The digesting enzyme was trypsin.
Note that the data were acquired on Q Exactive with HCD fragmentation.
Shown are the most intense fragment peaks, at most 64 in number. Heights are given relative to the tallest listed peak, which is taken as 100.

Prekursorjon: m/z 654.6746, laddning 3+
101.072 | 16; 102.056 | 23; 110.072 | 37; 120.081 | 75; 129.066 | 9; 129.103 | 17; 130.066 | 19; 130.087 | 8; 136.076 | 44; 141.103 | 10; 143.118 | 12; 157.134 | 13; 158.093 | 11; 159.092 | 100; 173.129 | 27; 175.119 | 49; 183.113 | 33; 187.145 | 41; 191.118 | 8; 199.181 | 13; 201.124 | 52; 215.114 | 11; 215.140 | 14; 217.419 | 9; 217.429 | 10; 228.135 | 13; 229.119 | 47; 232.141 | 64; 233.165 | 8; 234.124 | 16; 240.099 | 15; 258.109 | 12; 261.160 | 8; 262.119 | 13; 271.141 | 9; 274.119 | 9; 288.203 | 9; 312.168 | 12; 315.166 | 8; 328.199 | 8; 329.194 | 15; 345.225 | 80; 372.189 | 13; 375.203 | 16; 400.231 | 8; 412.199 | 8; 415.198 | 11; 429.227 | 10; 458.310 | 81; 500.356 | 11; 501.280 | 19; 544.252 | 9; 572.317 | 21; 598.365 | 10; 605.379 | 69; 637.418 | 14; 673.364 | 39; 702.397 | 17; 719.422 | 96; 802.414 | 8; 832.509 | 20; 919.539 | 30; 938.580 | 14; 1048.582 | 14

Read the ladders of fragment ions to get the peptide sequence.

Given a precursor m/z of 654.6746 and a charge of 3+, the neutral mass equals 1961.002 Da.

y ions, from the C-terminus, starting at water plus a proton (19.018):
y1 175.119: +156.101 = R
y2 232.141: +57.022 = G
y3 345.225: +113.084 = L/I
y4 458.310: +113.085 = L/I
y5 605.379: +147.069 = F
y6 719.422: +114.043 = N
y7 832.509: +113.087 = L/I
y8 919.539: +87.030 = S
y9 1048.582: +129.043 = E
Beyond the last y ion, up to the whole peptide (MH+): 913.43 = residues not identified by this step

We read the b series from the N-terminus, starting from a proton (1.007):
b2 229.119: +228.112 = a gap (could be D + L/I, or E + V, or M + P, in either order)
b3 415.198: +186.079 = W

From b 415.198, y 1048.582 and the neutral mass: 499.24 = residues not identified by this step

Putting the steps together: (228.112 Da)W(499.24 Da)ESLNFLLGR. This is not a full sequence. Mass does not tell L from I, so L stands for either.

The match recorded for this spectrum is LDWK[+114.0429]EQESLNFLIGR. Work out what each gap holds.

228.112 = LD (calculated 228.111)
499.24 = K[+114.0429]EQ (calculated 499.239)
Peptide mass: 1961.001 Da (calculated).

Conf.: 0.99
Assignments: 159.092 immonium W, 719.422 y6, 458.310 y4, 345.225 y3, 120.081 immonium F, 605.379 y5, 232.141 y2, 201.124 a2, 175.119 y1, 229.119 b2, 919.539 y8, 102.056 immonium E, 832.509 y7, 702.397 y6-NH3, 234.124 NF-CO internal, 101.072 immonium Q, 375.203 LNF internal, 240.099 EQ-H2O internal, 1048.582 y9, 372.189 K[+114.0429]E internal, 262.119 NF internal, 228.135 LN internal, 258.109 EQ internal, 158.093 y1-NH3, 215.114 y2-NH3, 415.198 b3, 429.227 WK[+114.0429] internal, 544.252 DWK[+114.0429] internal, 328.199 y3-NH3, 233.165 FL-CO internal, 261.160 FL internal, 315.166 SLN internal